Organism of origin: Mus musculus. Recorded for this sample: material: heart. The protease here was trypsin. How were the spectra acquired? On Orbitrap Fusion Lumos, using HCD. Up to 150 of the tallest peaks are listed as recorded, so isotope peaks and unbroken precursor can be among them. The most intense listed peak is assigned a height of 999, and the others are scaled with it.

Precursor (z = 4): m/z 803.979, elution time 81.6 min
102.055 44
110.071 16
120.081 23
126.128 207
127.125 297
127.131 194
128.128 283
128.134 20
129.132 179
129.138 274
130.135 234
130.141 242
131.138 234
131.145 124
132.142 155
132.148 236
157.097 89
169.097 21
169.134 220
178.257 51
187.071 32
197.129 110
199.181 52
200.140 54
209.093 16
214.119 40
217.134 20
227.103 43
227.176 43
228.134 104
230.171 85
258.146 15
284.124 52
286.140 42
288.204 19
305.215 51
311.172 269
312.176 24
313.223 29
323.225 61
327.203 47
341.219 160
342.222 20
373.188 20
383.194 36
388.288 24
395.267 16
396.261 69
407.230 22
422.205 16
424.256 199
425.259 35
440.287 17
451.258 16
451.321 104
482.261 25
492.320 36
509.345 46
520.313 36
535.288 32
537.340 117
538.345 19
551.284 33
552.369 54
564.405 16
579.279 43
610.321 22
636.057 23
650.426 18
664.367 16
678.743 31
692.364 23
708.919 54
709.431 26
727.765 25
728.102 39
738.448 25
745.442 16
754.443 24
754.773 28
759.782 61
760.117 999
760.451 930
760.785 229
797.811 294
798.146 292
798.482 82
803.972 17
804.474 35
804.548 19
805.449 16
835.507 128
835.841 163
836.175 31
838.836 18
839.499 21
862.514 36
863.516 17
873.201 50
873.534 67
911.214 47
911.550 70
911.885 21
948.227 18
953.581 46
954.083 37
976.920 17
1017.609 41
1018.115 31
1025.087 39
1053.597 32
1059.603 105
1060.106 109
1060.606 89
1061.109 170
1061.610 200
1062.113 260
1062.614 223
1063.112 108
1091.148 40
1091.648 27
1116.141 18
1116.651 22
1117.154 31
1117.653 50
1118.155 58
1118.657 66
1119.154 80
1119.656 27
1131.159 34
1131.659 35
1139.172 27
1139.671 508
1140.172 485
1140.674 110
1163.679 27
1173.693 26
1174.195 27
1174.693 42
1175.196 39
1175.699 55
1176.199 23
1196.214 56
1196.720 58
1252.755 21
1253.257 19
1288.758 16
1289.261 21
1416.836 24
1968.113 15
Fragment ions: E immonium at 102.055; F immonium at 120.081; reporter ion at 126.128; reporter ion at 127.125; reporter ion at 127.131; reporter ion at 128.128; reporter ion at 128.134; reporter ion at 129.132; reporter ion at 129.138; reporter ion at 130.135; reporter ion at 130.141; reporter ion at 131.138; reporter ion at 131.145; reporter ion at 132.142; reporter ion at 132.148; b2 at 157.097; internal PV-CO at 169.134; internal GE at 187.071; internal PV at 197.129; internal LL-CO at 199.181; internal NL-CO at 200.140; internal EP-H2O at 209.093; internal VN at 214.119; internal EP at 227.103; internal LL at 227.176; internal NL at 228.134; a3 at 258.146; internal GEP at 284.124; b3 at 286.140; intact tag at 305.215; internal PVN at 311.172; internal PVN M+1 at 312.176; internal VNL at 327.203; internal NLL at 341.219; internal NLL M+1 at 342.222; internal PFQ at 373.188; b4 at 383.194; internal PVNL at 424.256; internal PVNL M+1 at 425.259; internal VNLL at 440.287; y1 at 451.321; b5 at 482.261; internal PVNLL at 537.340; internal PVNLL M+1 at 538.345; y2 at 552.369; b6-NH3 at 579.279; y11 3+ at 636.057; internal PVNLLI at 650.426; y12 3+ at 678.743; b7-NH3 at 692.364; y9 2+ at 708.919; y13 3+ at 727.765; y13 3+ M+1 at 728.102; y3 at 738.448; y14 3+ at 760.117; y14 3+ M+1 at 760.451; y14 3+ M+2 at 760.785; y15 3+ at 797.811; y15 3+ M+1 at 798.146; y15 3+ M+2 at 798.482; precursor 4+ at 803.972; y16 3+ at 835.507; y16 3+ M+1 at 835.841; y16 3+ M+2 at 836.175; internal PFQGK[+304.2071] at 862.514; internal PFQGK[+304.2071] M+1 at 863.516; y17 3+ at 873.201; y17 3+ M+1 at 873.534; y18 3+ at 911.214; y18 3+ M+1 at 911.550; y18 3+ M+2 at 911.885; y11 2+ at 953.581; y11 2+ M+1 at 954.083; y12 2+ at 1017.609; y12 2+ M+1 at 1018.115; y13 2+ at 1091.148; y13 2+ M+1 at 1091.648; y14-NH3 2+ at 1131.159; y14-NH3 2+ M+1 at 1131.659; y14 2+ at 1139.671; y14 2+ M+1 at 1140.172; y14 2+ M+2 at 1140.674; y7 at 1163.679; y15 2+ at 1196.214; y15 2+ M+1 at 1196.720; y16 2+ at 1252.755; y16 2+ M+1 at 1253.257; y9 at 1416.836
Ranking: {"VGEPVNLLIPFQGK[+304.2071]PRPQVTWTK[+304.2071]": 0.99}
Modifications: a TMTpro tag on K14 and a TMTpro tag on K23; Calculated mass: 3211.8731 Da; Intensity explained: 77%; Cleavages seen: 16 of 22; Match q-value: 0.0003; Source protein: Myosin-binding protein C, cardiac-type (Mybpc3, O70468); Precursor neutral mass: 3211.887 Da; Order taken from the database: V1-G2, G13-K14, P15-R16, P17-T20